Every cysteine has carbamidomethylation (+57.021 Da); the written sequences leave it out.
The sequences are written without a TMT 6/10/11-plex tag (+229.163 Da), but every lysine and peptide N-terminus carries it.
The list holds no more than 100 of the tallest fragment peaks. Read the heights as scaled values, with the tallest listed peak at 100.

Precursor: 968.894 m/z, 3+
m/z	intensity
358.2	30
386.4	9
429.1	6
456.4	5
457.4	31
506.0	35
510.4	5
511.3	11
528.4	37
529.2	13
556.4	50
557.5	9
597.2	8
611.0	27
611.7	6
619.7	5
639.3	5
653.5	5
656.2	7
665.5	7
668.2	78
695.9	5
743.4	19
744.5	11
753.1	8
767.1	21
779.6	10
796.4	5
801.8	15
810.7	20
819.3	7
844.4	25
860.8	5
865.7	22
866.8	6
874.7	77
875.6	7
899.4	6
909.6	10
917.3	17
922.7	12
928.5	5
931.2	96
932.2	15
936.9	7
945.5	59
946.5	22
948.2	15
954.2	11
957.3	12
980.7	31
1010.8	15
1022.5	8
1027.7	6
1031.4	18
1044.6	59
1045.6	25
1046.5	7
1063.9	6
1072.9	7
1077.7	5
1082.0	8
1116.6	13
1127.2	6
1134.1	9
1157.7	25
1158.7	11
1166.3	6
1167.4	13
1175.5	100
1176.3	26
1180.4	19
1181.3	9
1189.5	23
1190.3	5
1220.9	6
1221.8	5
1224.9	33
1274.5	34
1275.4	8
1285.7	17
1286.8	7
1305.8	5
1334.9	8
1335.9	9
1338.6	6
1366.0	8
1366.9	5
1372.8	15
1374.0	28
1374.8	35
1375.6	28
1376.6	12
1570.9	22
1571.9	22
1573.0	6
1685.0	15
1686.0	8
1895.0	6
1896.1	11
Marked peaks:
358.2 b1+
457.4 b2+
506.0 b5++
511.3 y4-NH3+
528.4 y4+
529.2 y4+ M+1
556.4 b3+
557.5 b3+ M+1
611.0 b7++
639.3 y5-NH3+
653.5 b4+
668.2 b8++
743.4 y6+
744.5 y6+ M+1
767.1 b10++
810.7 b11++
844.4 y7+
865.7 b12-H2O++
874.7 b12++
899.4 y16++
928.5 y8-NH3+
931.2 b13++
945.5 y8+
946.5 y8+ M+1
948.2 y17++
980.7 b14++
1010.8 b5+
1031.4 b15++
1044.6 y9+
1045.6 y9+ M+1
1082.0 b16++
1157.7 y10+
1158.7 y10+ M+1
1166.3 y19-H2O++
1175.5 y19++
1180.4 b18-H2O++
1189.5 b18++
1220.9 b7+
1221.8 b7+ M+1
1224.9 y20++
1274.5 y21++
1285.7 y11+
1286.8 y11+ M+1
1334.9 b8+
1366.0 b21++
1372.8 y12+
1570.9 y14+
1571.9 y14+ M+1
1685.0 y15+
1686.0 y15+ M+1
1895.0 y17+
Leading candidate: QVVPKPINPTSQIVTTSQPQQR
Estimated confidence: 99%
Modifications: only the fixed ones; Formula: C122[13C]8H220N34[15N]2O38; Calculated mass: 2903.6598 Da; Share of listed intensity explained: 73%; Backbone bonds with an ion: 17 of 21; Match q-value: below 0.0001; Protein: Protein lin-54 homolog (LIN54, Q6MZP7); Organism: Homo sapiens; Precursor neutral mass: 2903.660 Da

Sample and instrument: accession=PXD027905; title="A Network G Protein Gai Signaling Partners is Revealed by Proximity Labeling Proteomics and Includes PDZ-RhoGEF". Taxonomy: Homo sapiens. The proteins underwent trypsin digestion. MS2 spectra: CID, acquired on Orbitrap Fusion. Fragments were measured at unit resolution, so match them within 0.5 m/z.